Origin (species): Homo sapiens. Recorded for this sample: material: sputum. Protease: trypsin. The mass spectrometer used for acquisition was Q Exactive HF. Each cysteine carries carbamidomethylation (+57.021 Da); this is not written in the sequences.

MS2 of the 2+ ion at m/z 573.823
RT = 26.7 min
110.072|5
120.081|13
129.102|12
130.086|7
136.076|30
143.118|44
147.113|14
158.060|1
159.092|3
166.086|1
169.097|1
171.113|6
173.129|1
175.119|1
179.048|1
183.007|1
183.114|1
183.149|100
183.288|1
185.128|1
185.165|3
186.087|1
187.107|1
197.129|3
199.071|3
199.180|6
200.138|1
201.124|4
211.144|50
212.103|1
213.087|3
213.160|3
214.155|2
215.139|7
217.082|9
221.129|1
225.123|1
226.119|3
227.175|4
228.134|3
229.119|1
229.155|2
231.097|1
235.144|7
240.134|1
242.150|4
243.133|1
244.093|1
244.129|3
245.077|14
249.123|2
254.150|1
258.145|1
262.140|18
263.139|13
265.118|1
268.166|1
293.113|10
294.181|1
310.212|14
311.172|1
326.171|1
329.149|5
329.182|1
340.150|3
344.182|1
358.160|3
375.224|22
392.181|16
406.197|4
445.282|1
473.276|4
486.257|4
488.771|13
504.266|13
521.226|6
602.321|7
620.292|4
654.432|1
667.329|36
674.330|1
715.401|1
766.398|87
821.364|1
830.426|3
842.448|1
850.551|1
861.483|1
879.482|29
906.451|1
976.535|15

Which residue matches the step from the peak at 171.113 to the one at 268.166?
A gap of 97.053 fits proline (P), residue mass 97.053.

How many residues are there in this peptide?
The peptide is 10 residues long.

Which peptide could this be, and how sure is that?
- GIPIVYELDK: 99%

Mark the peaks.
  129.102 y1-H2O
  130.086 y1-NH3
  136.076 immonium Y
  143.118 a2
  147.113 y1
  171.113 b2
  183.149 internal IP-CO
  185.165 internal IV-CO
  201.124 internal LD-CO
  211.144 internal IP
  213.160 internal IV
  215.139 internal EL-CO
  225.123 internal EL-H2O
  229.119 internal LD
  235.144 internal VY-CO
  243.133 internal EL
  244.129 y2-H2O
  262.140 y2
  263.139 internal VY
  265.118 internal YE-CO
  268.166 b3
  293.113 internal YE
  310.212 internal PIV
  340.150 internal ELD-H2O
  358.160 internal ELD
  375.224 y3
  392.181 internal VYE
  406.197 internal YEL
  473.276 internal PIVY
  486.257 y4-H2O
  488.771 y8^2
  504.266 y4
  521.226 internal YELD
  602.321 internal PIVYE
  667.329 y5
  715.401 internal PIVYEL
  766.398 y6
  879.482 y7
  976.535 y8

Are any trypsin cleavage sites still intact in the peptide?
The peptide contains none.

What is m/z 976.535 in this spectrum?
The m/z 976.535 peak is y8, meaning the last 8 residues (PIVYELDK), charge 1+.

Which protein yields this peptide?
Probable phosphoglycerate mutase 4 (PGAM4, Q8N0Y7), residues 213 to 222; number of other genes with the same peptide: 1.

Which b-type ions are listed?
b2 and b3.